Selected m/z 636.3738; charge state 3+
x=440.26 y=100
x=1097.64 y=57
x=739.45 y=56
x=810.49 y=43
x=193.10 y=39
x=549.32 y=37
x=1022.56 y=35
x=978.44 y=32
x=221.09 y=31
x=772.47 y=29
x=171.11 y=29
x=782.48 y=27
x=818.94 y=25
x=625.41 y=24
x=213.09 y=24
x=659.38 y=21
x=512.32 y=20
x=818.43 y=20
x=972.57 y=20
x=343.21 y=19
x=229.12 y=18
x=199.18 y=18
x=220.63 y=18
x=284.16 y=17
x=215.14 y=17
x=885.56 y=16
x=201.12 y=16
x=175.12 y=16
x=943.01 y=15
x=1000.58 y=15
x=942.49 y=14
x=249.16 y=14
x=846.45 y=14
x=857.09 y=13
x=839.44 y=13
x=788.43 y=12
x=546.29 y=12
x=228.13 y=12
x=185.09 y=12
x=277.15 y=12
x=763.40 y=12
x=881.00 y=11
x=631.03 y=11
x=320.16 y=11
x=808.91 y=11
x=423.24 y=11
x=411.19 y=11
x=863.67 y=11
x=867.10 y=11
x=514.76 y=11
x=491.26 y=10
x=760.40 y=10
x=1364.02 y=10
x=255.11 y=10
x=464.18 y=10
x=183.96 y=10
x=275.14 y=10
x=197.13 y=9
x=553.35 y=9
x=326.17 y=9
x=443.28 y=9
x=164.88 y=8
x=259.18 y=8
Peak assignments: 546.29 is y(4) | 659.38 is y(5) +I | 772.47 is y(6) +I | 885.56 is y(7) +I | 443.28 is y(7)^2+ | 1000.58 is y(8) +D | 1097.64 is y(9) +P | 549.32 is y(9)^2+ | 512.32 is b(4) | 625.41 is b(5) +L | 739.45 is b(6) +N | 810.49 is b(7) +A | 1022.56 is b(9) +PD | 881.00 is b(15)^2+ | 782.48 is a(7)
First choice: RLIELNAPDIIIRNEK
Conf.: almost certain
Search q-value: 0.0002
Protein match: DNA-directed RNA polymerase subunit beta' (rpoC, O67763)
Species: Aquifex aeolicus
Precursor neutral mass: 1906.100 Da

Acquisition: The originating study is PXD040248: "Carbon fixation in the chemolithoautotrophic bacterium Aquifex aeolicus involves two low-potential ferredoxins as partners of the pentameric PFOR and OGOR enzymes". Organism: Aquifex aeolicus. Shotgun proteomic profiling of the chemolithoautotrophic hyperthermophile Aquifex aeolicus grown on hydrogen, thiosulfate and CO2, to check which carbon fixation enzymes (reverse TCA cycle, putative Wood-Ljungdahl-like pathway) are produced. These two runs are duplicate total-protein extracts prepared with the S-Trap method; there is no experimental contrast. Cells lysed, total soluble and membrane proteins solubilised in 5% SDS, trypsin digested on S-Trap micro columns; nano-LC C18 (EASY-spray) on Q Exactive Plus, top-10 data-dependent acquisition, Proteome Discoverer/Sequest search. Sample details: strain: VF5; material: cells; medium: SME mineral medium with H2/CO2 and thiosulfate; time: late exponential phase; extract: soluble fraction. Proteins were subjected to digestion with trypsin. Dissociation method: HCD.